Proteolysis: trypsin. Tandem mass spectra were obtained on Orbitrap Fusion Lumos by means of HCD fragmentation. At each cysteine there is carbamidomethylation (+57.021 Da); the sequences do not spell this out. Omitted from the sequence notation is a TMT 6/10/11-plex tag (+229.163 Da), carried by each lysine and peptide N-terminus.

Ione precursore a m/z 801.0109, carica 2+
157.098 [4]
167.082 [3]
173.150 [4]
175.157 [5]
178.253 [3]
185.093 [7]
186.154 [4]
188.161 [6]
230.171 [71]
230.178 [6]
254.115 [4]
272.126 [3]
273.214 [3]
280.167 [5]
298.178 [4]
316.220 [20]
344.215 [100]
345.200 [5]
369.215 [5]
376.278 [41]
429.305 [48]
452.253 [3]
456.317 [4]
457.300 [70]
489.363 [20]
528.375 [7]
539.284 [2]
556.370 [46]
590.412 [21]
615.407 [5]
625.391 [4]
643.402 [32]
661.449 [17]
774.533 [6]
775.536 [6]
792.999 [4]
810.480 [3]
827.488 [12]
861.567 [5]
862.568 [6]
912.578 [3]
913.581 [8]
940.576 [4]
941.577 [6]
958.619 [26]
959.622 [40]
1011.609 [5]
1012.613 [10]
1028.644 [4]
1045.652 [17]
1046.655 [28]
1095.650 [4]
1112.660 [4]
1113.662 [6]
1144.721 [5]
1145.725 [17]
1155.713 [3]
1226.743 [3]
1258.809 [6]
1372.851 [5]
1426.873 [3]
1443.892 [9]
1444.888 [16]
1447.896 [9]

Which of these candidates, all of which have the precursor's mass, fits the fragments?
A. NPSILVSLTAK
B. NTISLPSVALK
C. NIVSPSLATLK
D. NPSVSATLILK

Candidate C.

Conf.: secure, 99%
Assigned peaks:
m/z 157.098: internal SP-CO
m/z 167.082: internal SP-H2O
m/z 185.093: internal SP
m/z 230.171: tag ion
m/z 254.115: internal SPS-H2O
m/z 272.126: internal SPS
m/z 280.167: internal PSL-H2O
m/z 298.178: internal PSL
m/z 316.220: a1
m/z 344.215: b1
m/z 369.215: internal PSLA
m/z 376.278: y1
m/z 429.305: a2
m/z 457.300: b2
m/z 489.363: y2
m/z 528.375: a3
m/z 556.370: b3
m/z 590.412: y3
m/z 615.407: a4
m/z 625.391: b4-H2O
m/z 643.402: b4
m/z 661.449: y4
m/z 774.533: y5
m/z 827.488: b6
m/z 861.567: y6
m/z 912.578: a7
m/z 940.576: b7
m/z 958.619: y7
m/z 1011.609: b8
m/z 1045.652: y8
m/z 1112.660: b9
m/z 1144.721: y9